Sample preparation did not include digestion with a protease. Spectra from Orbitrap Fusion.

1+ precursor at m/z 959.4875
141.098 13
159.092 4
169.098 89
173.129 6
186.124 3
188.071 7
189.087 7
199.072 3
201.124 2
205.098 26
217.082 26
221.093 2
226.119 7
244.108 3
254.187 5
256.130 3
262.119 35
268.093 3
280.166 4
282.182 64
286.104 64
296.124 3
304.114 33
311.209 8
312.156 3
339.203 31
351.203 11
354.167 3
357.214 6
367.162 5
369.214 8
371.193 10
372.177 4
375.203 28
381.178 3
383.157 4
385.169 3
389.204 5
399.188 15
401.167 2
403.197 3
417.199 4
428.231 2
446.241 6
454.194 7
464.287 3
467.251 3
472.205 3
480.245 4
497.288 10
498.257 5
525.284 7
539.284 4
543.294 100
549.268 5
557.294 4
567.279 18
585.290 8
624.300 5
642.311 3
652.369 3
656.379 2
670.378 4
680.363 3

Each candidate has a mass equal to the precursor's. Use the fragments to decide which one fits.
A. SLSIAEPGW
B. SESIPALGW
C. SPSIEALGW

The answer is B.

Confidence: almost certain, 99%
Ions assigned: 205.098 -> y1, 262.119 -> y2, 375.203 -> y3, 446.241 -> y4, 543.294 -> y5, 656.379 -> y6, 217.082 -> b2, 304.114 -> b3, 417.199 -> b4, 585.290 -> b6, 244.108 -> y2-H2O, 428.231 -> y4-H2O, 399.188 -> b4-H2O, 567.279 -> b6-H2O, 680.363 -> b7-H2O, 189.087 -> a2, 389.204 -> a4, 557.294 -> a6, 169.098 -> int. PA, 173.129 -> int. SI-CO, 201.124 -> int. SI, 282.182 -> int. IPA, 339.203 -> int. PALG, 369.214 -> int. SIPA, 159.092 -> immonium W